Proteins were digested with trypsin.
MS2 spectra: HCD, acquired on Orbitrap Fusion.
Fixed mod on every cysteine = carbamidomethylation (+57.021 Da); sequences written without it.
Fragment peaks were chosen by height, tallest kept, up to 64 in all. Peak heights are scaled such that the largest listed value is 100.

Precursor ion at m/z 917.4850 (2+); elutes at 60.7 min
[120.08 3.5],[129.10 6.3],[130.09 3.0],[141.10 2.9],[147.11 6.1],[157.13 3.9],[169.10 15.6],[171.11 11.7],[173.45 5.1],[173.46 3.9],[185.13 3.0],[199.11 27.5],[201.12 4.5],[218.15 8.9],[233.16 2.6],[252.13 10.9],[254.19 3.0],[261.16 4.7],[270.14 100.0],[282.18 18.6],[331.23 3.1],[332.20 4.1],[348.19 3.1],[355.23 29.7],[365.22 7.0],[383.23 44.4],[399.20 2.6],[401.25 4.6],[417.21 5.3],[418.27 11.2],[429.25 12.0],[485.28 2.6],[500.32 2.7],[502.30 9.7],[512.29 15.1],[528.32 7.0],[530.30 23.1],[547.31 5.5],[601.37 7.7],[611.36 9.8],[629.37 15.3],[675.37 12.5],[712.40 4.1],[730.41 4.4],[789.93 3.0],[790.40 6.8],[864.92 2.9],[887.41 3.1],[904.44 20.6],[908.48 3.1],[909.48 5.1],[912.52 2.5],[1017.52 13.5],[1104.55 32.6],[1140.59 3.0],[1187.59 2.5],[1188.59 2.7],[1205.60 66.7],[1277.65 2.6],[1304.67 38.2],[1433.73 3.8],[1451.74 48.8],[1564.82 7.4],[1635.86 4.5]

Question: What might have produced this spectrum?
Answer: TPAIFVTSLNDQESLAK [0.99]

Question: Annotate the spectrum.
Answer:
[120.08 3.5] immonium F,[129.10 6.3] y1-18,[130.09 3.0] y1-17,[141.10 2.9] int(PA-28),[147.11 6.1] y1,[157.13 3.9] int(AI-28),[169.10 15.6] int(PA),[171.11 11.7] a2,[173.45 5.1] unknown,[173.46 3.9] unknown,[185.13 3.0] int(AI),[199.11 27.5] b2,[201.12 4.5] y2-17,[218.15 8.9] y2,[233.16 2.6] int(IF-28),[252.13 10.9] b3-18,[254.19 3.0] unknown,[261.16 4.7] int(IF),[270.14 100.0] b3,[282.18 18.6] int(PAI),[331.23 3.1] y3,[332.20 4.1] int(AIF),[348.19 3.1] int(FVT),[355.23 29.7] a4,[365.22 7.0] b4-18,[383.23 44.4] b4,[399.20 2.6] unknown,[401.25 4.6] unknown,[417.21 5.3] unknown,[418.27 11.2] y4,[429.25 12.0] int(PAIF),[485.28 2.6] unknown,[500.32 2.7] unknown,[502.30 9.7] a5,[512.29 15.1] b5-18,[528.32 7.0] int(PAIFV),[530.30 23.1] b5,[547.31 5.5] y5,[601.37 7.7] a6,[611.36 9.8] b6-18,[629.37 15.3] b6,[675.37 12.5] y6,[712.40 4.1] b7-18,[730.41 4.4] b7,[789.93 3.0] unknown,[790.40 6.8] y7,[864.92 2.9] unknown,[887.41 3.1] y8-17,[904.44 20.6] y8,[908.48 3.1] precursor-18(2+),[909.48 5.1] unknown,[912.52 2.5] b9-18,[1017.52 13.5] y9,[1104.55 32.6] y10,[1140.59 3.0] unknown,[1187.59 2.5] y11-18,[1188.59 2.7] y11-17,[1205.60 66.7] y11,[1277.65 2.6] unknown,[1304.67 38.2] y12,[1433.73 3.8] y13-18,[1451.74 48.8] y13,[1564.82 7.4] y14,[1635.86 4.5] y15

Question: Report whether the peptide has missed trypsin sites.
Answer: Zero.

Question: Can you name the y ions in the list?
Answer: y1, y2, y3, y4, y5, y6, y7, y8, y9, y10, y11, y12, y13, y14 and y15.

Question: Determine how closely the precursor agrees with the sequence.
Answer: With a calculated m/z of 917.4833, the error comes to +1.9 ppm.